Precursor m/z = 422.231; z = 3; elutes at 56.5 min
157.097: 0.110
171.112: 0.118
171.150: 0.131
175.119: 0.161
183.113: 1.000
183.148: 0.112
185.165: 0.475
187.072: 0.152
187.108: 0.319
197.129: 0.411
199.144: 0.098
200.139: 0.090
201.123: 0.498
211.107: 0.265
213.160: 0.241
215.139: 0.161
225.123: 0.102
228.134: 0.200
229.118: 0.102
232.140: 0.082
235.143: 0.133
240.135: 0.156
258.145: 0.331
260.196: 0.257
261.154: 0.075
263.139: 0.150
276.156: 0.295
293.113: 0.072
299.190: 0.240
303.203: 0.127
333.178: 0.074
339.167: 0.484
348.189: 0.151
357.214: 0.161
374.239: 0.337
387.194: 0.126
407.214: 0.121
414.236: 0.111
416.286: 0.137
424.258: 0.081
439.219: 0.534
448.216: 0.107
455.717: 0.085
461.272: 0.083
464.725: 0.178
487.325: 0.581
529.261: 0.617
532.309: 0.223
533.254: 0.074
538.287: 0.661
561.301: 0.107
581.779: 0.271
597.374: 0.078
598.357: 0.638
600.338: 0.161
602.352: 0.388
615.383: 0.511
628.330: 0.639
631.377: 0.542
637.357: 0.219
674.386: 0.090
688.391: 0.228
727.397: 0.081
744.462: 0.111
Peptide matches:
* KEGVDVVVYEK	almost certain, 99%
Molecular formula: C57H93N13O19
Matched intensity: 27%
Species: Aquifex aeolicus
Precursor neutral mass: 1263.671 Da
Order taken from the database: K1-E2, G3-V4, E10-K11
Fragment ions:
y3-H2O++: 211.107
b2-H2O: 240.135
b2: 258.145
y2: 276.156
b4: 414.236
y3: 439.219
internal VVVY: 461.272
b5: 529.261
y4: 538.287
a6: 600.338
b6: 628.330
y5: 637.357
b7: 727.397

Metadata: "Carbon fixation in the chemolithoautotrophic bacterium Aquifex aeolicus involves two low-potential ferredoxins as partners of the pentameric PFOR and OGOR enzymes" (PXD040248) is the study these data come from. Sample source (organism): Aquifex aeolicus. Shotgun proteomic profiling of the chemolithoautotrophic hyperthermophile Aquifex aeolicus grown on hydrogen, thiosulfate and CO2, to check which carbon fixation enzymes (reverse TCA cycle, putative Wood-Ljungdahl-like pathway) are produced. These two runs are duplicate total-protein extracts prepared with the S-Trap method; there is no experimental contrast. Experimental condition: strain: VF5; material: cells; medium: SME mineral medium with thiosulfate under H2/CO2; time: late exponential phase; extract: total protein extract (5% SDS), S-Trap digestion. The enzyme used for digestion was trypsin. Precursors were fragmented using HCD; instrument: Q Exactive.